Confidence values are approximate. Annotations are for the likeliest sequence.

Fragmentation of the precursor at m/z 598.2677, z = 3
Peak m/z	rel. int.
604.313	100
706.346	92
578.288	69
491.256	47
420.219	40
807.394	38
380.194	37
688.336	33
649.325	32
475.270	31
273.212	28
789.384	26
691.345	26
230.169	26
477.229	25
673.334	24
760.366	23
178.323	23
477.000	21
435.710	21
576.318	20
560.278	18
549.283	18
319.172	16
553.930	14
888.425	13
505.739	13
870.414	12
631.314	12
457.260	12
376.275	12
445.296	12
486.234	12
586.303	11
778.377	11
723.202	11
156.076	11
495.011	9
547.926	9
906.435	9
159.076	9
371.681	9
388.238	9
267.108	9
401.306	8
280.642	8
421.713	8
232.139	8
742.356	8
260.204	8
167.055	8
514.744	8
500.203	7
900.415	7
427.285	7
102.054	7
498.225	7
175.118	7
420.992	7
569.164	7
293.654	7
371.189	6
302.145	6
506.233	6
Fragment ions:
y1 +R	175.12
y2 +G	232.14
y3 +S	319.17
y4 +T	420.22
y5 +A	491.26
y6 +S	578.29
y7 +A	649.33
y8 +G	706.35
b2 +[+229.1629]-TG	388.24
b3 +S	475.27
b4 +E	604.31
b5 +S	691.35
b6 +S	778.38
b7 +Q	906.44
y3-NH3	302.15
y6-H2O	560.28
y6-H2O++	280.64
y7-H2O	631.31
y8-H2O	688.34
y9-H3PO4	789.38
b3-H2O	457.26
b4-H2O	586.30
b5-H2O	673.33
b6-H2O	760.37
b7-H2O	888.43
a4	576.32
internal AS	159.08
E immonium	102.05
whole tag	230.17
Call: [+229.1629]-TGSESSQT[+79.9663]GASATSGR
How sure: likely
Competing matches: [+229.1629]-TGSESS[+79.9663]QTGASATSGR (unlikely)
Protein match: Eukaryotic translation initiation factor 4B (Eif4b, Q8BGD9); Protein positions: 420-435; Organism: Mus musculus; Measured neutral mass: 1791.781 Da

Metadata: The sample originates from Mus musculus. Protease for the digest: trypsin. Instrument for these spectra: Orbitrap Fusion Lumos.